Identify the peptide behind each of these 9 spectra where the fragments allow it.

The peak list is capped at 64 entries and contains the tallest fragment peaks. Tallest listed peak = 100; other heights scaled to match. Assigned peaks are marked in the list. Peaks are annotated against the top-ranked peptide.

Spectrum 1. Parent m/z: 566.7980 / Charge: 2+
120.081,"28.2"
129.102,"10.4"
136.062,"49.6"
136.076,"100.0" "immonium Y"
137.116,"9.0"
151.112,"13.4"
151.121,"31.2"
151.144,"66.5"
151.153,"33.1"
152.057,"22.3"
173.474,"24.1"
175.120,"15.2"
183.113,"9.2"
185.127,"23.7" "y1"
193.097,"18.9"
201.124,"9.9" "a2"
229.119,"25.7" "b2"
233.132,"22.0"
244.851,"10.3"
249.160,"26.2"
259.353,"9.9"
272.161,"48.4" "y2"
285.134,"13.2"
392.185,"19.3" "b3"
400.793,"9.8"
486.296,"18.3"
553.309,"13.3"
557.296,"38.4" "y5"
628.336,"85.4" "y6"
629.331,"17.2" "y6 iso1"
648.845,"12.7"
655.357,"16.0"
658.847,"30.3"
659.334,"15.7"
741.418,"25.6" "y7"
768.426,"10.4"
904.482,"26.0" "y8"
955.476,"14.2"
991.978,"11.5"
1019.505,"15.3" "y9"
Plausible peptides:
1. IDYIAGLDSR(+10.01) [secure, 99%]
Mass error: +1.3 ppm; Species: Homo sapiens; Measured neutral mass: 1131.581 Da

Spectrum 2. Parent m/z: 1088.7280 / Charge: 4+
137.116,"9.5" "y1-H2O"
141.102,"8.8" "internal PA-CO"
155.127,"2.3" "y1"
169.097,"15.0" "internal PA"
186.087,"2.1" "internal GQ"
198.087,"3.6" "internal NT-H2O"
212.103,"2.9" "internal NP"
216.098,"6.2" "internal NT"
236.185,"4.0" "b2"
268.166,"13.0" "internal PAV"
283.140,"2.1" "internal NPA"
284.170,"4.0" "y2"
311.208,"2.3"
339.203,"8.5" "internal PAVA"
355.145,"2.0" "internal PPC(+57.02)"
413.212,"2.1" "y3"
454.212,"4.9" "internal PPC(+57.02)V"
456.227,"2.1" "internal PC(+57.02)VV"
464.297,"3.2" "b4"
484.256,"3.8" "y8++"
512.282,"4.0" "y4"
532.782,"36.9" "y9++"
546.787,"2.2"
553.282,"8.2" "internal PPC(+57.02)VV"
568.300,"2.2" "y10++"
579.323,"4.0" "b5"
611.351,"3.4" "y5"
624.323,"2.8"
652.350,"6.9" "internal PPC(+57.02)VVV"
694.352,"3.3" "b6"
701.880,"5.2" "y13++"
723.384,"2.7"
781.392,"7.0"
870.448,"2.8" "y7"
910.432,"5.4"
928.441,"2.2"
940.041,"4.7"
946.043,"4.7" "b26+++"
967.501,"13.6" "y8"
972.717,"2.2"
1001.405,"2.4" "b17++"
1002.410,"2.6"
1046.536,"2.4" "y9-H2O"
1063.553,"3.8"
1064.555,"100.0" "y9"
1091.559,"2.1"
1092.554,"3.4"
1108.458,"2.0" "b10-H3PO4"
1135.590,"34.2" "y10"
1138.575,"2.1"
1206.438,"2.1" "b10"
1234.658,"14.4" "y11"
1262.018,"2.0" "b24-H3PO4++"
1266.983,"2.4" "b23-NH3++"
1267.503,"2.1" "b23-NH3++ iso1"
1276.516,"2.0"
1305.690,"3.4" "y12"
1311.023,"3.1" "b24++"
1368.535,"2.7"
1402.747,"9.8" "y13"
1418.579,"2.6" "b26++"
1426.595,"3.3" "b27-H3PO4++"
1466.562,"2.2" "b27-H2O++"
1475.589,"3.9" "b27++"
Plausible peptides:
1. VK(+8.01)LDDDS(+79.97)DDDEESK(+8.01)EGQESSSSAANTNPAVAPPC(+57.02)VVVEEK(+8.01) [outside chance, 30%]
2. VK(+8.01)LDDDSDDDEES(+79.97)K(+8.01)EGQESSSSAANTNPAVAPPC(+57.02)VVVEEK(+8.01) [outside chance, 15%]
3. VK(+8.01)LDDDSDDDEESK(+8.01)EGQES(+79.97)SSSAANTNPAVAPPC(+57.02)VVVEEK(+8.01) [outside chance, 15%]
4. VK(+8.01)LDDDSDDDEESK(+8.01)EGQESSSS(+79.97)AANTNPAVAPPC(+57.02)VVVEEK(+8.01) [outside chance, 10%]
The doubt is over which residue is modified.
Measured neutral mass: 4350.883 Da

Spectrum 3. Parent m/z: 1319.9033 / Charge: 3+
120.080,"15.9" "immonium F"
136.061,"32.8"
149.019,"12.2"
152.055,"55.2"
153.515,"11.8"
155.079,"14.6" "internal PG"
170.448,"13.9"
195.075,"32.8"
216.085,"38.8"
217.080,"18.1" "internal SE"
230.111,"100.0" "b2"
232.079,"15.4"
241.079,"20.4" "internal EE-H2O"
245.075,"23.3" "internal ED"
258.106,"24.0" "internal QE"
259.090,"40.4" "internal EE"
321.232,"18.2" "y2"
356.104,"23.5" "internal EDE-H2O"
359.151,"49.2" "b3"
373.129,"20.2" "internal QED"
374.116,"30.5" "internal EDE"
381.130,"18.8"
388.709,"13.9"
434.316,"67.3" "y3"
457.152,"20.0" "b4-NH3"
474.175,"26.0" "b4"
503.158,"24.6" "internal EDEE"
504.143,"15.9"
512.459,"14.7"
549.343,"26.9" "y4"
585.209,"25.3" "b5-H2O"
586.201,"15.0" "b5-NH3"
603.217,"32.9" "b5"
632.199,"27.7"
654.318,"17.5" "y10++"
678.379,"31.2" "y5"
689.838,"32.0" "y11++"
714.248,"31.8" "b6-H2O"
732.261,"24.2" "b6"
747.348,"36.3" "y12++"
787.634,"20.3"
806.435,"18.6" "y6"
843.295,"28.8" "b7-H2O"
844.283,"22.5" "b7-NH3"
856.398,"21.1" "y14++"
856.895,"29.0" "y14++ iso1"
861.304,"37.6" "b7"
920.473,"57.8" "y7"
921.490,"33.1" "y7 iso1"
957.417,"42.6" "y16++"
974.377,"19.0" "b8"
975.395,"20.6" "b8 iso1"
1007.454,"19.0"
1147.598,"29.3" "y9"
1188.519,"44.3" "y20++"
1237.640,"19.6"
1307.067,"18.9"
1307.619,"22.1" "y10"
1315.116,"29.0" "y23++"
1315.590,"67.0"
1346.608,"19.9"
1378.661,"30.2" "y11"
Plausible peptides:
1. TQEDEEEISTS(+79.97)PGVSEFVSDAFDAC(+57.02)NLNQEDLR(+10.01)K(+8.01) [favoured, 80%]
2. TQEDEEEIS(+79.97)TSPGVSEFVSDAFDAC(+57.02)NLNQEDLR(+10.01)K(+8.01) [outside chance, 10%]
3. TQEDEEEIST(+79.97)SPGVSEFVSDAFDAC(+57.02)NLNQEDLR(+10.01)K(+8.01) [outside chance, 5%]
The doubt is over which residue is modified.
Species: Homo sapiens; Measured neutral mass: 3956.688 Da

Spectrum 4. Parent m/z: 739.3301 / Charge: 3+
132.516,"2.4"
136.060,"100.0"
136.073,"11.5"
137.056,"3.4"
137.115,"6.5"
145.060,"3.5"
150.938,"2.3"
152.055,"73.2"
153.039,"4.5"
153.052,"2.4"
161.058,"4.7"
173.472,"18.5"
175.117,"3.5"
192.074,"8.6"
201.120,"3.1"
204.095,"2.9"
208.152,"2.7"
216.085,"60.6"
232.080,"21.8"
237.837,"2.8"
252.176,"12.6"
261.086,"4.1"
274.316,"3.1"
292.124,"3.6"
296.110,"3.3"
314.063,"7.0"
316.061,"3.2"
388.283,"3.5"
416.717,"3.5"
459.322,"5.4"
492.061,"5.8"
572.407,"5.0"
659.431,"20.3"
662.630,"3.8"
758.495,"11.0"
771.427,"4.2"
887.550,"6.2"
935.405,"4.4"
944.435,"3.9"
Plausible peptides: none found
Measured neutral mass: 2214.968 Da

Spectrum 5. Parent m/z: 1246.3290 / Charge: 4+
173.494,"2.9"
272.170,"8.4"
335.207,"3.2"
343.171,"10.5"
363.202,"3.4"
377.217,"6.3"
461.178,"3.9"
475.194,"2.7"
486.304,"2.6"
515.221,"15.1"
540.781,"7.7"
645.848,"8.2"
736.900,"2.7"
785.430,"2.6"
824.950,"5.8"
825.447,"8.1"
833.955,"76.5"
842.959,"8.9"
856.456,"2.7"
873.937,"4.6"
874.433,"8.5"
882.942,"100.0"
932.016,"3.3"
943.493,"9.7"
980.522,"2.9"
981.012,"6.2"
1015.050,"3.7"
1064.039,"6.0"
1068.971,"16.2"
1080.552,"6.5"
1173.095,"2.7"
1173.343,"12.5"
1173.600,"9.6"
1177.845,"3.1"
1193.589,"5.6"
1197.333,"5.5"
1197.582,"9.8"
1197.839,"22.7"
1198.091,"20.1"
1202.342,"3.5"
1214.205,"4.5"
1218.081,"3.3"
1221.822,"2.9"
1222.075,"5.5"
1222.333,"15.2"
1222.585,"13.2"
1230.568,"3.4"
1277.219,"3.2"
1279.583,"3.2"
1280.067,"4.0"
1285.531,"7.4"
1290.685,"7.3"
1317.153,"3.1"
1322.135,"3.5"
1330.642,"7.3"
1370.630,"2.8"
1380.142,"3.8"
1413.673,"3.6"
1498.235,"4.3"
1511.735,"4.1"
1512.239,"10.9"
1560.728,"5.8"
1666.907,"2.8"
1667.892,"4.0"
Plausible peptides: unassigned
Measured neutral mass: 4981.287 Da

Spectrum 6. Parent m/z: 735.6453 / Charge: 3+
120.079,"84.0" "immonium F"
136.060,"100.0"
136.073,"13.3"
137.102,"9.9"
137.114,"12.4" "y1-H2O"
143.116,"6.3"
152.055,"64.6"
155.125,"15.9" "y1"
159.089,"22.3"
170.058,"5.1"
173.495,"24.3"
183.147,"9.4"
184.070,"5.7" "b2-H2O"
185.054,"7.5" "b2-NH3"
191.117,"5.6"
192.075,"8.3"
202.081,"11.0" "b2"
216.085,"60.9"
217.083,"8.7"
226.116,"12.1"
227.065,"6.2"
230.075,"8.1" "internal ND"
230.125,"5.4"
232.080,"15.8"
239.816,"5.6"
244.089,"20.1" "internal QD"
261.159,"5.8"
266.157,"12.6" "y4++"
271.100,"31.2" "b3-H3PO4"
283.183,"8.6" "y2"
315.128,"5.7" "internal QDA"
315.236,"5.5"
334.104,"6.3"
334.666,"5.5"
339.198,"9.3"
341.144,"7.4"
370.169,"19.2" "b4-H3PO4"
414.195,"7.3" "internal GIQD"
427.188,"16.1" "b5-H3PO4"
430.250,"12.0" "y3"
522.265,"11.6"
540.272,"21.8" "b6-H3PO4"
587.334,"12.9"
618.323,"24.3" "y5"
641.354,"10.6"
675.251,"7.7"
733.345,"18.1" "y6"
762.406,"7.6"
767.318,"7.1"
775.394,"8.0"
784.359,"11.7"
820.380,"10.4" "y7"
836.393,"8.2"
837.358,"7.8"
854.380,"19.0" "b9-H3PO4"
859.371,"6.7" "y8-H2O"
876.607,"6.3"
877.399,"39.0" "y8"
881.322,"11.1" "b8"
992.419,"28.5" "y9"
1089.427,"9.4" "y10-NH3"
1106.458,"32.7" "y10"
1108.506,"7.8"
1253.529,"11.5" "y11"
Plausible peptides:
1. SNS(+79.97)VGIQDAFNDGSDSTFQK(+8.01) [favoured, 80%]
2. S(+79.97)NSVGIQDAFNDGSDSTFQK(+8.01) [outside chance, 15%]
The doubt is over which residue is modified.
Species: Homo sapiens; Measured neutral mass: 2203.914 Da

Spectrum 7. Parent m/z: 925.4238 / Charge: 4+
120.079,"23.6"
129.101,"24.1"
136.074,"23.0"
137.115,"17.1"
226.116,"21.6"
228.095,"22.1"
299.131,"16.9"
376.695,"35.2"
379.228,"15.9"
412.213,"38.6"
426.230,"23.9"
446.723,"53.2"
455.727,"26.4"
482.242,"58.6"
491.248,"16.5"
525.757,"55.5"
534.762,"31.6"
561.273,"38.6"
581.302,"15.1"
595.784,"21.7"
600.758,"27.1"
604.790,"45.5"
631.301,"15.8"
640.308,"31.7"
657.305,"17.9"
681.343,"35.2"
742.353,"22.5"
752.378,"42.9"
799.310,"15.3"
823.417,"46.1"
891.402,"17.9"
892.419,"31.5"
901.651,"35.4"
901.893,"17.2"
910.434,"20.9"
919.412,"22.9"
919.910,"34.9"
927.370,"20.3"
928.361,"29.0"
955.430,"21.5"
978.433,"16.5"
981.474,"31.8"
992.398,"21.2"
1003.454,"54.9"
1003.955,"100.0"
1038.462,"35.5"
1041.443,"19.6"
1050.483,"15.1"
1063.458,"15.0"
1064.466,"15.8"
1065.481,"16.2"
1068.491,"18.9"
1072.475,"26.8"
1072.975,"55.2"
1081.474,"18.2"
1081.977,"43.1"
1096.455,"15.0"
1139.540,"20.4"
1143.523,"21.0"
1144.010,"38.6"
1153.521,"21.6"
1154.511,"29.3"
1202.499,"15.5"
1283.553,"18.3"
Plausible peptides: no reliable match
Measured neutral mass: 3697.666 Da

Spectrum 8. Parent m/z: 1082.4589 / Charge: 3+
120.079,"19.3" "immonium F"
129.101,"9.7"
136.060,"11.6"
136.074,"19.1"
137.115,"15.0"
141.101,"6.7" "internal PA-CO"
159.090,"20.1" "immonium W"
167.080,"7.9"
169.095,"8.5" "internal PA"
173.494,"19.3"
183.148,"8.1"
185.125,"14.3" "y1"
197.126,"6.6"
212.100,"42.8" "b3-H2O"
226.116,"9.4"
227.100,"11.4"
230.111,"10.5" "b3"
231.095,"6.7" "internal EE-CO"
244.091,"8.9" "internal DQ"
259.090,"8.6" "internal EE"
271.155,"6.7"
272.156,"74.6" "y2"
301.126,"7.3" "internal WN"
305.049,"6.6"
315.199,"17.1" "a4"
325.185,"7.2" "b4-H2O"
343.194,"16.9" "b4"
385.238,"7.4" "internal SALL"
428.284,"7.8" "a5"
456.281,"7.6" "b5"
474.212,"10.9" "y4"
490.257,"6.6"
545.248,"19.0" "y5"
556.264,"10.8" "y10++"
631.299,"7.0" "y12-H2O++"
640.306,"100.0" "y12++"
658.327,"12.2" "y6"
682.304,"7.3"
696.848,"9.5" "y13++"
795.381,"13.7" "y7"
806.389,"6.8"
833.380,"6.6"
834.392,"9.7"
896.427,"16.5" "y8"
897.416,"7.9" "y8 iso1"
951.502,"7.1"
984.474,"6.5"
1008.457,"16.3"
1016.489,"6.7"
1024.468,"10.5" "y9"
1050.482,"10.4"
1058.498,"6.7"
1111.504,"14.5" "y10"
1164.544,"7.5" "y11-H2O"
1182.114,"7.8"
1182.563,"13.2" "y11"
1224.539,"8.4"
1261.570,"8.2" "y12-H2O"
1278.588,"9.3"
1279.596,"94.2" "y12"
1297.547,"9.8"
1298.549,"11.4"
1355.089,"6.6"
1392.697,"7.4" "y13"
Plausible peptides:
1. ASALLFS(+79.97)S(+79.97)DEEDQWNIPASQTHLASDSR(+10.01) [secure, 98%]
Mass error: -2.4 ppm; Measured neutral mass: 3244.355 Da

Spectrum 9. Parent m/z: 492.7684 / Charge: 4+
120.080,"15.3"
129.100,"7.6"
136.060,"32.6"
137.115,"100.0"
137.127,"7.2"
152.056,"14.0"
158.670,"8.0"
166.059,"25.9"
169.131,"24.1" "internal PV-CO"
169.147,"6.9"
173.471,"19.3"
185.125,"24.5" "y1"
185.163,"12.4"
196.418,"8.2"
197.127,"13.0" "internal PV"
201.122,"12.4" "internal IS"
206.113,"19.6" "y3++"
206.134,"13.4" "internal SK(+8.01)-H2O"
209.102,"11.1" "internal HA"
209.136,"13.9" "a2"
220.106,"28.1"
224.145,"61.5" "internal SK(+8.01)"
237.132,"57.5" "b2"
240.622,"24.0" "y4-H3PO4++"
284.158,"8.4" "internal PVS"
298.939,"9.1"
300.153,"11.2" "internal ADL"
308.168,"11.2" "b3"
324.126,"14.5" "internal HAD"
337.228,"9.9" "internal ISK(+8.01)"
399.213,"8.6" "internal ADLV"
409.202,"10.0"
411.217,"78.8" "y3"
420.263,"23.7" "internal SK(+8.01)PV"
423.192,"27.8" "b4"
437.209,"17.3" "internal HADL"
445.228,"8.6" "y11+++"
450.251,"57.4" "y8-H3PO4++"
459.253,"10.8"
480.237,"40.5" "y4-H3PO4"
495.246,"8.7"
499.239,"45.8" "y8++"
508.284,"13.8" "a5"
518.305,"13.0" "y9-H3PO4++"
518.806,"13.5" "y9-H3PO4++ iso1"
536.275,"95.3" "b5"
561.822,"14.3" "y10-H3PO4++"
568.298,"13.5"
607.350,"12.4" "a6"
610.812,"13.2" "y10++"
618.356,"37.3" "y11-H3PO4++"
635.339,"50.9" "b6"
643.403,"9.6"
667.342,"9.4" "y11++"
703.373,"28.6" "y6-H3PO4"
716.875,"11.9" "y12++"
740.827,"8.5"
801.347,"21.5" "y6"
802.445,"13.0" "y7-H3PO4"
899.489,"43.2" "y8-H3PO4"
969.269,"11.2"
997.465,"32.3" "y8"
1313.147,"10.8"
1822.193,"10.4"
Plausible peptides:
1. VHADLVISK(+8.01)PVSK(+8.01)S(+79.97)PER(+10.01) [secure, 99%]
Mass error: -0.3 ppm; Species: Homo sapiens; Measured neutral mass: 1967.044 Da

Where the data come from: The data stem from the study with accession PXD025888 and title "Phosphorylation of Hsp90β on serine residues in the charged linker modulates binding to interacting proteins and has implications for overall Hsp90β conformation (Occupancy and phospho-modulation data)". This one is from Homo sapiens. Recorded on Orbitrap Fusion.